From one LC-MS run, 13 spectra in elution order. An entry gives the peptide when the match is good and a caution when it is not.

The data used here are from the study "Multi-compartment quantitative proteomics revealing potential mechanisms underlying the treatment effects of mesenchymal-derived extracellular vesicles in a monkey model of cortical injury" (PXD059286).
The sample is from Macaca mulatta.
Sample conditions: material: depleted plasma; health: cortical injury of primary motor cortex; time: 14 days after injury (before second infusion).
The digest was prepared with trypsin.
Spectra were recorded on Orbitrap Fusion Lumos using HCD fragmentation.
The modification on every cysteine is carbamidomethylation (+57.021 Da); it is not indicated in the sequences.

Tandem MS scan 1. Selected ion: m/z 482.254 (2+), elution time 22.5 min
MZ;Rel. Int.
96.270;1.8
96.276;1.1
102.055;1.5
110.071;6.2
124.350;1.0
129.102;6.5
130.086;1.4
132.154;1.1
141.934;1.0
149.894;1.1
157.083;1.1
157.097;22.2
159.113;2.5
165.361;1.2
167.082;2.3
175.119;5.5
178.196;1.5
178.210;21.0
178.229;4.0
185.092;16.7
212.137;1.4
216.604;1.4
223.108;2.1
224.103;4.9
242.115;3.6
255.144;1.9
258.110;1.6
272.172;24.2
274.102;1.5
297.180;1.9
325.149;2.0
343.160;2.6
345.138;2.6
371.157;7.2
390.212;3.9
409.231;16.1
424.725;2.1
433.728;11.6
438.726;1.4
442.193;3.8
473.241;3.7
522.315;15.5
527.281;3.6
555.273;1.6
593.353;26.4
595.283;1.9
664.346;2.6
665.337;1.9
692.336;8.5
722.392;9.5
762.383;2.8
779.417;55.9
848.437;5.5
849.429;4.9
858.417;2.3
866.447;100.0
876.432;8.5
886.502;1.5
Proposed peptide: PSPANGAPPR
Match confidence: 30%
Alternative assignments: SPPANGAPPR (10%)
The peaks leave doubt about the order of one residue pair.
Marked peaks for the leading candidate: 175.119 -> y1+, 272.172 -> y2+, 779.417 -> y8+, 390.212 -> y8++, 866.447 -> y9+, 433.728 -> y9++, 185.092 -> b2+, 595.283 -> b7+, 692.336 -> b8+, 255.144 -> y2-NH3+, 665.337 -> y7-NH3+, 762.383 -> y8-NH3+, 848.437 -> y9-H2O+, 849.429 -> y9-NH3+, 424.725 -> y9-H2O++, 167.082 -> b2-H2O+, 157.097 -> a2+, 664.346 -> a8+

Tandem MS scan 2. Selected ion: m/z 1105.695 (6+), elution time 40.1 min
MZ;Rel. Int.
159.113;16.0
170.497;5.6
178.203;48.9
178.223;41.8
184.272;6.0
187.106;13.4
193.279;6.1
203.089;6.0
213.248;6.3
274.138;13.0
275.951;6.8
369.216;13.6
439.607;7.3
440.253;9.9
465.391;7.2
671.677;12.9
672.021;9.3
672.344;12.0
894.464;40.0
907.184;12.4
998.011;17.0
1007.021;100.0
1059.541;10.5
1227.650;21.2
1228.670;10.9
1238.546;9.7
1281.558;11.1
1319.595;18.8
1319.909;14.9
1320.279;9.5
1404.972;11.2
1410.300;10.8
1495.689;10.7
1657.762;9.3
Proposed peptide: not identified

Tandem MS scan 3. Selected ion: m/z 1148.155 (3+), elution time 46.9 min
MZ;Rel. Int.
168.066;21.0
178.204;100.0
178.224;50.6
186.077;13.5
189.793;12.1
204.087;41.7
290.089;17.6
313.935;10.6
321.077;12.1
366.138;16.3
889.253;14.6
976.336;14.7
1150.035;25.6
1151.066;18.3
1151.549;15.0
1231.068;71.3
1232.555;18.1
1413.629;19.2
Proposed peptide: none found

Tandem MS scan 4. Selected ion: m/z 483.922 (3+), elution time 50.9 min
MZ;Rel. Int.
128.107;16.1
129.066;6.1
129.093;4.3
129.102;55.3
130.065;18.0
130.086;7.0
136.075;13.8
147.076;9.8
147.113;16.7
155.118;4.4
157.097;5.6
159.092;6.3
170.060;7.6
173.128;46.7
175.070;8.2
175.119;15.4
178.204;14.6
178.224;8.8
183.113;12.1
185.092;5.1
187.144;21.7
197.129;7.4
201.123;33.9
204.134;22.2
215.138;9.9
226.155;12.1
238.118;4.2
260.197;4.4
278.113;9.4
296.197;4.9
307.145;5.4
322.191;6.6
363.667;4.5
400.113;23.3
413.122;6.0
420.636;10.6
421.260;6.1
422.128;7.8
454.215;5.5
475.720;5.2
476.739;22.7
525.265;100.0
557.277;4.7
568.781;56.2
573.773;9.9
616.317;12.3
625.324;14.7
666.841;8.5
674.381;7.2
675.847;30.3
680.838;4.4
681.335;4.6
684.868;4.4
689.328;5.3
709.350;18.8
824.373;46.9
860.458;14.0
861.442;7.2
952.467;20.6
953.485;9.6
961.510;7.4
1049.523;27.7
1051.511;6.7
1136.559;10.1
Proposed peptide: VTVTGFRPGGAMEK
Match confidence: 90%
Intensity explained: 39%
Backbone bonds with an ion: 5 of 13
Marked peaks: 147.113 -> y1+, 689.328 -> y7+, 1049.523 -> y10+, 525.265 -> y10++, 625.324 -> y12++, 675.847 -> y13++, 201.123 -> b2+, 129.102 -> y1-H2O+, 130.086 -> y1-NH3+, 616.317 -> y12-H2O++, 666.841 -> y13-H2O++, 183.113 -> b2-H2O+, 173.128 -> a2+

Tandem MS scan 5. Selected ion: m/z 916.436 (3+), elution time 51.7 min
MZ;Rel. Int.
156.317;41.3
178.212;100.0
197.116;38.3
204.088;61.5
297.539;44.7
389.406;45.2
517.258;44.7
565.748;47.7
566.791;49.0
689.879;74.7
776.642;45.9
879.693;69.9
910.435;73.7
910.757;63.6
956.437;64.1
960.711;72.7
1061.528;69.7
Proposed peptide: none found

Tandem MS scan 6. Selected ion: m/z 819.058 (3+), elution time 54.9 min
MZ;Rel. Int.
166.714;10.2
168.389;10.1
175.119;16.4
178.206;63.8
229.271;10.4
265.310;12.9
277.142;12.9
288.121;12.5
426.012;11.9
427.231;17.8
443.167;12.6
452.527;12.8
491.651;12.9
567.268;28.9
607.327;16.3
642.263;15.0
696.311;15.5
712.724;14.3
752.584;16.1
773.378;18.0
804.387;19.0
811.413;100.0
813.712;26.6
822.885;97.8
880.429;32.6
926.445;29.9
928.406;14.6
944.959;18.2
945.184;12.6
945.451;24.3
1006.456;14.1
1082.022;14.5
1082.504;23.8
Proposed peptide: unidentified

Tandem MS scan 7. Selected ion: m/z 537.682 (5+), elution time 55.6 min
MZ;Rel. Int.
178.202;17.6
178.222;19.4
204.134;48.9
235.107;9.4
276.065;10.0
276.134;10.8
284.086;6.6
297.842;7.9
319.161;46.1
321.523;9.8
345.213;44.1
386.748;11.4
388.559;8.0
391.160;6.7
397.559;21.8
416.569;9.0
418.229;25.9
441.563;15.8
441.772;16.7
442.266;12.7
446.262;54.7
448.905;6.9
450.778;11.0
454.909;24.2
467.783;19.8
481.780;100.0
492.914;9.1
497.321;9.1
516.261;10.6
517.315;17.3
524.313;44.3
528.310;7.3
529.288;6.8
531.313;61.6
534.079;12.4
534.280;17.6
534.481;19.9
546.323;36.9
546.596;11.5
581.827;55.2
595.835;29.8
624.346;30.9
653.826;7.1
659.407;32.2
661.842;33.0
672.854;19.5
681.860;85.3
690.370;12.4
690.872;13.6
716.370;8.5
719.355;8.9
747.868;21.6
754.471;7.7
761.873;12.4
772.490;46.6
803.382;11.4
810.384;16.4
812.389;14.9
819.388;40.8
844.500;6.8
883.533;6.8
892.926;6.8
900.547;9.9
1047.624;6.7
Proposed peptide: not identified

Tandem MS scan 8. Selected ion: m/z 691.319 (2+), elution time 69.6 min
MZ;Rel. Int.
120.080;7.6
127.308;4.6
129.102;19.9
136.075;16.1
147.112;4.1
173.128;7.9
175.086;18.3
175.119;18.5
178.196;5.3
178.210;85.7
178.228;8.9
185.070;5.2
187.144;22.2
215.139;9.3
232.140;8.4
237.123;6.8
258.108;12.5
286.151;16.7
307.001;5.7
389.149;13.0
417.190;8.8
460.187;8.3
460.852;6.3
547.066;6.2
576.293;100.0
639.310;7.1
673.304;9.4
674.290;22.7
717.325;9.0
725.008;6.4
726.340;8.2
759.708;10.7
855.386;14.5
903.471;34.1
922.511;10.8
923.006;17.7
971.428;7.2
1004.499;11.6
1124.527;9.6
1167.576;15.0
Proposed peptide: no confident match

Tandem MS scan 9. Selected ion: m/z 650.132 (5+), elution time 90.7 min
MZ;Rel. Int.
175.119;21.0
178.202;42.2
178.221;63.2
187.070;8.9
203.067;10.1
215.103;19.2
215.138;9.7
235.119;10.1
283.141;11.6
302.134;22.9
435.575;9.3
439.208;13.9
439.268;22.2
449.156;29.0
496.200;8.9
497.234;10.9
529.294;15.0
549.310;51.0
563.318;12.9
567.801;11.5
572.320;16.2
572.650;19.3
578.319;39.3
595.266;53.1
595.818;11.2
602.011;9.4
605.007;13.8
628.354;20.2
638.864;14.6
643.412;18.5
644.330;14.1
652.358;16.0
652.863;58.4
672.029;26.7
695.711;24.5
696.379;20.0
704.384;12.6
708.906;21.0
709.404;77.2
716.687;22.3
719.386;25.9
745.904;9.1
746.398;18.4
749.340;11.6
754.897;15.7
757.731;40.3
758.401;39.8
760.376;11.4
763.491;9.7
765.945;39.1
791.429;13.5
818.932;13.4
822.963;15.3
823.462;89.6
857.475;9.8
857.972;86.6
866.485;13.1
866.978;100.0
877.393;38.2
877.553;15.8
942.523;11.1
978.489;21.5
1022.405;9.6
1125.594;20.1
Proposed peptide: DWHGVPGQVDAAMAGRIYVSGMAPHPSLAKK
Match confidence: 85%
Intensity explained: 25%
Backbone bonds with an ion: 11 of 30
Marked peaks: 643.412 -> y6+, 439.268 -> y8++, 628.354 -> y18+++, 672.029 -> y19+++, 695.711 -> y20+++, 719.386 -> y21+++, 757.731 -> y22+++, 496.200 -> b4+, 595.266 -> b5+, 749.340 -> b7+, 877.393 -> b8+, 439.208 -> b8++, 652.863 -> y13-H2O++, 791.429 -> y15-NH3++, 283.141 -> internal PGQ, 497.234 -> internal PGQVD

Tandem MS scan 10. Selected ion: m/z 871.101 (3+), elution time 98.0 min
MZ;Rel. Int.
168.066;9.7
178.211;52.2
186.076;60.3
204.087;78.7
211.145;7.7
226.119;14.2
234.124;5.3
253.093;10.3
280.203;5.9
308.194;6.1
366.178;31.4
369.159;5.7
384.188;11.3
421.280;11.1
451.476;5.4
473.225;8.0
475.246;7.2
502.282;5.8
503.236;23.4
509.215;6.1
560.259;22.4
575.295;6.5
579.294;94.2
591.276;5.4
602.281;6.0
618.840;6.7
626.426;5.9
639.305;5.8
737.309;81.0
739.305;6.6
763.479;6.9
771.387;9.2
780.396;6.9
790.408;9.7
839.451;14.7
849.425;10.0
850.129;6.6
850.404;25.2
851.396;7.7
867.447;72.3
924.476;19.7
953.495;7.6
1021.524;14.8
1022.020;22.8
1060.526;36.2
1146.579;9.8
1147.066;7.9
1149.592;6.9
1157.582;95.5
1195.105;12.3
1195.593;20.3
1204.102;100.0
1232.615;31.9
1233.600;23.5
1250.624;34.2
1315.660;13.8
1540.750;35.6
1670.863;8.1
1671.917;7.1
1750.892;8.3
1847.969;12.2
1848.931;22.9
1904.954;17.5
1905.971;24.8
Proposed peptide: no reliable match

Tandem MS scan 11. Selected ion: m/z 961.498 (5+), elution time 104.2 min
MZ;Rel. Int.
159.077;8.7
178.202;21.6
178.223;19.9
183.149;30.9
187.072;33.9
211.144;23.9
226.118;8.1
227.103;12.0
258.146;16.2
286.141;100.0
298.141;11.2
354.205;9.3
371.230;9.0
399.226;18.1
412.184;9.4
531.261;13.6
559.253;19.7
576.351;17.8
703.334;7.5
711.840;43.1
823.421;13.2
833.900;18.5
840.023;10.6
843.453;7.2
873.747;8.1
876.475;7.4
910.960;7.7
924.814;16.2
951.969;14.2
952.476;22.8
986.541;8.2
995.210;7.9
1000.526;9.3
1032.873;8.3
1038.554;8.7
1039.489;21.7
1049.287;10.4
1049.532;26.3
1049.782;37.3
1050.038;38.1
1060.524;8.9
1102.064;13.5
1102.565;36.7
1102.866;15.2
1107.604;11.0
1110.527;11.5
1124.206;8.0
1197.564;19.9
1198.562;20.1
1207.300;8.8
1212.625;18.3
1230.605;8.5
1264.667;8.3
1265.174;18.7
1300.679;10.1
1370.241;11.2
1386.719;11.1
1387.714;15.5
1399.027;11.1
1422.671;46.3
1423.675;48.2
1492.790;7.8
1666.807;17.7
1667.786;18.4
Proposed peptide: unknown

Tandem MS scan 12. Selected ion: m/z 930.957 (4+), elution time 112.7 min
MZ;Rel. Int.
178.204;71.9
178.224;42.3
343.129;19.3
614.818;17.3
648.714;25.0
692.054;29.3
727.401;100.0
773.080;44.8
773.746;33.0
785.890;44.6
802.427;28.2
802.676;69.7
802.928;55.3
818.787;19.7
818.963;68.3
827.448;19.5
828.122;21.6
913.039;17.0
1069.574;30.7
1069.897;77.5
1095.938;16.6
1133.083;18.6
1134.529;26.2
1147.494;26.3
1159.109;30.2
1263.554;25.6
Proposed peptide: not identified

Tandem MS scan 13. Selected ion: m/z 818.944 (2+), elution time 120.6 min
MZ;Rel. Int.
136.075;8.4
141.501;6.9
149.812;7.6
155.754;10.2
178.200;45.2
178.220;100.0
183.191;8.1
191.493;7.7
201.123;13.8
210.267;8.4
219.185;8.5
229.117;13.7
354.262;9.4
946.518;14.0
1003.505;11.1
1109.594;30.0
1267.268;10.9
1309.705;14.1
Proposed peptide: DLVTVYVEALKDSGK
Match confidence: 90%
Intensity explained: 29%
Backbone bonds with an ion: 4 of 14
Marked peaks: 946.518 -> y9+, 1109.594 -> y10+, 1309.705 -> y12+, 229.117 -> b2+, 201.123 -> a2+, 136.075 -> Imm-Y